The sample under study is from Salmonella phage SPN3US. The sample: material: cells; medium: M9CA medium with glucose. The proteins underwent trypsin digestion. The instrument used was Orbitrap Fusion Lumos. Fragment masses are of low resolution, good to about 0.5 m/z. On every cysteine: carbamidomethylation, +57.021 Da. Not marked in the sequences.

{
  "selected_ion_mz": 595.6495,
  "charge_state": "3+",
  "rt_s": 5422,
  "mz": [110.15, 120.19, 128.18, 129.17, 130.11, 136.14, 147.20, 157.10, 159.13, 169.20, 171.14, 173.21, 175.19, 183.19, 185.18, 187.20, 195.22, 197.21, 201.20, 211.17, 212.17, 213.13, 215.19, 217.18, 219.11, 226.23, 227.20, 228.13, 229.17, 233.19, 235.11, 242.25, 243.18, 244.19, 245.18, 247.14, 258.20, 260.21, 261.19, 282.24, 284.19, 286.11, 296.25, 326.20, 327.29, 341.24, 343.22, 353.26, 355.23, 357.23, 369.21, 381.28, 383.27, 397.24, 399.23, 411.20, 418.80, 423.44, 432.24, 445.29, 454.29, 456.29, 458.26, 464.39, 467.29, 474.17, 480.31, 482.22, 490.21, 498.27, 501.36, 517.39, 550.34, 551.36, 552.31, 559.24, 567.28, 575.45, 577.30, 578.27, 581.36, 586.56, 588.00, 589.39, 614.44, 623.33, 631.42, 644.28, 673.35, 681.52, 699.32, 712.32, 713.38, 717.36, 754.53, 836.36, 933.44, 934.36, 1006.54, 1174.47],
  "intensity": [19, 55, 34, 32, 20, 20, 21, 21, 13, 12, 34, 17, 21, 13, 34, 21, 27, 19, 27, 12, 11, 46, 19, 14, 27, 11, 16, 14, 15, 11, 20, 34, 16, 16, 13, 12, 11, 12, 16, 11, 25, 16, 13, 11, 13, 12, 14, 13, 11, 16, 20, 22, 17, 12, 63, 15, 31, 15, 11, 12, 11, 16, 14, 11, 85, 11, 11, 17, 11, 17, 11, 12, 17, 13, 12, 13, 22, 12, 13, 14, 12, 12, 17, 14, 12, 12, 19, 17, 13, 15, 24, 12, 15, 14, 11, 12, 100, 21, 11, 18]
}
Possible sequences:
- [Acetyl]-LGADVIGAIPHFEFTR	probable, 85%
- anything else	unlikely, 15%
Precursor mass error: +0.5 ppm | Share of listed intensity explained: 36% | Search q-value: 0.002 | Measured neutral mass: 1783.927 Da | Residues whose order the peaks leave open: L1-G2, A8-I9, E13-T15
Identified fragments: y7 at 933.44; y7^2+ at 467.29; b4 at 399.23; imm(F) at 120.19; b2 at 213.13; a2 at 185.18; a1 at 128.18; y6^2+ at 418.80; b3 at 284.19; y5 at 699.32; y7 13C at 934.36; y1 at 175.19; y1-18 at 157.10; imm(H) at 110.15; b5 at 498.27; y11^2+ at 644.28; y10^2+ at 588.00; y9^2+ at 559.24; y4 at 552.31; y6 at 836.36; y2-18 at 258.20